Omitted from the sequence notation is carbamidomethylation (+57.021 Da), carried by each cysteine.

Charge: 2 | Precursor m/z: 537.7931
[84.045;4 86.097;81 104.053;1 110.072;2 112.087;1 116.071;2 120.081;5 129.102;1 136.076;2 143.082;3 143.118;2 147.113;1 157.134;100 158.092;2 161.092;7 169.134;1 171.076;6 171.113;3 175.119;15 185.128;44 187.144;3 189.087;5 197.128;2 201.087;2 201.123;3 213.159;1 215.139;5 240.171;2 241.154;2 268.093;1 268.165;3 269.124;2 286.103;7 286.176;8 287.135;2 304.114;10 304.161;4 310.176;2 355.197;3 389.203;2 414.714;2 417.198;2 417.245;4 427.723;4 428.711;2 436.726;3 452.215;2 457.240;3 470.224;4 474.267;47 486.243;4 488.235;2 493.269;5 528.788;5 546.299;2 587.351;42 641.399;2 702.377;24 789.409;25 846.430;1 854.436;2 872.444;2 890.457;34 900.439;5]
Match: ALTSDIGLER - confident
Modifications: none
Explained intensity: 90%
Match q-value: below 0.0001
Species: Dicentrarchus labrax
Observed mass: 1073.572 Da
Residues whose order the peaks leave open: A1-L2
Explained peaks: 175.119 (y1), 304.161 (y2), 417.245 (y3), 474.267 (y4), 587.351 (y5), 702.377 (y6), 789.409 (y7), 890.457 (y8), 185.128 (b2), 286.176 (b3), 488.235 (b5), 158.092 (y1-NH3), 287.135 (y2-NH3), 457.240 (y4-NH3), 872.444 (y8-H2O), 436.726 (y8-H2O 2+), 493.269 (y9-H2O 2+), 268.165 (b3-H2O), 355.197 (b4-H2O), 470.224 (b5-H2O), 157.134 (a2), 528.788 (p-H2O 2+), 143.118 (IG-CO internal), 161.092 (TS-CO internal), 171.076 (TS-H2O internal), 171.113 (IG internal), 187.144 (LT-CO internal), 189.087 (TS internal), 197.128 (LT-H2O internal), 215.139 (LT internal), 286.103 (TSD-H2O internal), 304.114 (TSD internal), 417.198 (LTSD internal), 84.045 (imm(E-H2O)), 86.097 (imm(L/I)), 112.087 (imm(R-NH3))

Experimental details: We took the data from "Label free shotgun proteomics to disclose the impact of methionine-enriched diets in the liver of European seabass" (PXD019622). The sample was sourced from Dicentrarchus labrax. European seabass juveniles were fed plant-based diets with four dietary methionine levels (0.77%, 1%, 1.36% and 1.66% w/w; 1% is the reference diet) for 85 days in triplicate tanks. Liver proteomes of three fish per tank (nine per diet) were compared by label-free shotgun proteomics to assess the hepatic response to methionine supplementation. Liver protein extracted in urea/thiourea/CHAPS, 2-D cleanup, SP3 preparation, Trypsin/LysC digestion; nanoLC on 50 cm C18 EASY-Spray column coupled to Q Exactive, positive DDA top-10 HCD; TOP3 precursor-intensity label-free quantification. Recorded for this sample: material: liver; time: 85 days of feeding. Protease for the digest: trypsin. Mass spectrometer used: Q Exactive.